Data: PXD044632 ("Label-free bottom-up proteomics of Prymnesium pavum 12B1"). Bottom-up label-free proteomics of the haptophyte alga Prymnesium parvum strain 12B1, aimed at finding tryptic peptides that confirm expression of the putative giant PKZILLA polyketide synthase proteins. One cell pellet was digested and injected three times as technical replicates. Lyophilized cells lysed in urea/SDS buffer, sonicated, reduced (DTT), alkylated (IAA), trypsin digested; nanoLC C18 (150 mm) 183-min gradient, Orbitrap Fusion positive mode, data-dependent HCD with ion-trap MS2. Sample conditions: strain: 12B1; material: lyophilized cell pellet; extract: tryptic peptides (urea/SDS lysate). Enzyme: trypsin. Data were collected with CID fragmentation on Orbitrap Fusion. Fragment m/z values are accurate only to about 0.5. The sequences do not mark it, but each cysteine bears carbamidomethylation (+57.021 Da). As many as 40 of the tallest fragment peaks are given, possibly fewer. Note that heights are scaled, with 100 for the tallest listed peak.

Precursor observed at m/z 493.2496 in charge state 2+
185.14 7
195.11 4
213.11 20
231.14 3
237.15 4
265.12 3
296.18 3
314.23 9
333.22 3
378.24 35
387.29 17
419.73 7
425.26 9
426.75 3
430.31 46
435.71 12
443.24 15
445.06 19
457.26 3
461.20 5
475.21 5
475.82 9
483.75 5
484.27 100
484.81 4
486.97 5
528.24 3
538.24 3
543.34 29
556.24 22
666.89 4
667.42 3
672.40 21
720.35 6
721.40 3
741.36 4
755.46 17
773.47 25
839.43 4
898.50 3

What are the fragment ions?
484.27: parent-H2O++
430.31: y3
378.24: y6-H2O++
543.34: y4
773.47: y6
556.24: b5
672.40: y5
213.11: b2
387.29: y6++
755.46: y6-H2O
443.24: b4
435.71: y7++
425.26: b4-H2O
314.23: b3
185.14: a2
839.43: b7
195.11: b2-H2O
333.22: y2
538.24: b5-H2O
296.18: b3-H2O

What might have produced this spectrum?
DPTEIPWK
ID confidence: secure
Lower-ranked matches: none

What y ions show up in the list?
y2, y3, y4, y5, y6 and y7.

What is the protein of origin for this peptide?
Glyceraldehyde-3-phosphate dehydrogenase (GapC-I, X2DAR9), residues 124 to 131 (other genes whose proteins hold it: 1).

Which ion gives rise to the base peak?
The ion observed at m/z 484.27 is parent-H2O++. It represents the whole peptide after loss of water.

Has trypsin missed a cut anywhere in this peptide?
None were missed.